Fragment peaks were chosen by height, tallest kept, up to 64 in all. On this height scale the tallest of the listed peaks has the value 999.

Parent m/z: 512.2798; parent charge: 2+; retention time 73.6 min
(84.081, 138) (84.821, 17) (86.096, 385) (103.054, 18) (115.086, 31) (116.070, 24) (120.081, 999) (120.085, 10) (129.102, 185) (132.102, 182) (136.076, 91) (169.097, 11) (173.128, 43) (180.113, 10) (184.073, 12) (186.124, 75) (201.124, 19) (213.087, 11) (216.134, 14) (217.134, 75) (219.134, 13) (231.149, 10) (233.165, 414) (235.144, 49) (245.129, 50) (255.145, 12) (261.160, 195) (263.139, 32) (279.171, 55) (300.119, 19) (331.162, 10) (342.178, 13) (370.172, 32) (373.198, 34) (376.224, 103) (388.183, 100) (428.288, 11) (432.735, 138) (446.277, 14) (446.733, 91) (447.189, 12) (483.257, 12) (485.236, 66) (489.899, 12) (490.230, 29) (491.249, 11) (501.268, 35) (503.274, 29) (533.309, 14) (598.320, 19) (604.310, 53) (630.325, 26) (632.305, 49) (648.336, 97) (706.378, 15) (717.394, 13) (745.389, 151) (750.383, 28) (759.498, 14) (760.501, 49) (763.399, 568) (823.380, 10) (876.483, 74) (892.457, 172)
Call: FLGKSDPFL
Reliability: 90%
Next best: LFGKSDPFL (10%)
Modifications: none
Bond coverage: 8 of 8
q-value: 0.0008
From protein: Copine-1 (CPNE1, Q99829)
Position in protein: 154-162
Protein's organism: Homo sapiens
Measured neutral mass: 1022.545 Da
Order taken from the database: none
Fragment assignments (best match):
m/z 84.08: imm K-NH3
m/z 86.10: imm L/I
m/z 120.08: imm F
m/z 132.10: y_1
m/z 186.12: int GK
m/z 213.09: int DP
m/z 216.13: int KS
m/z 217.13: int PF-CO
m/z 233.17: a_2
m/z 245.13: int PF
m/z 261.16: b_2
m/z 279.17: y_2
m/z 300.12: int SDP
m/z 331.16: int KSD
m/z 373.20: b_7++
m/z 376.22: y_3
m/z 388.18: int GKSD
m/z 446.28: b_4
m/z 446.73: b_8++
m/z 447.19: int SDPF
m/z 491.25: y_4
m/z 503.27: prec-H2O++
m/z 533.31: b_5
m/z 630.33: b_6-H2O
m/z 648.34: b_6
m/z 706.38: y_6
m/z 717.39: a_7
m/z 745.39: b_7
m/z 763.40: y_7
m/z 876.48: y_8
m/z 892.46: b_8

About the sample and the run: Taxon: Homo sapiens. Recorded for this sample: run type: fraction series; strain: SK-N-MC expressing HLA-A*02:01; material: cells; health: Ewing sarcoma; treatment: interferon gamma; dose: 100 IU/mL; time: 24 h; extract: HLA class I peptides (bb7.2 immunoprecipitation); fraction: 6. The samples were not digested with a protease. The spectra come from Orbitrap Fusion, and fragmentation was by HCD.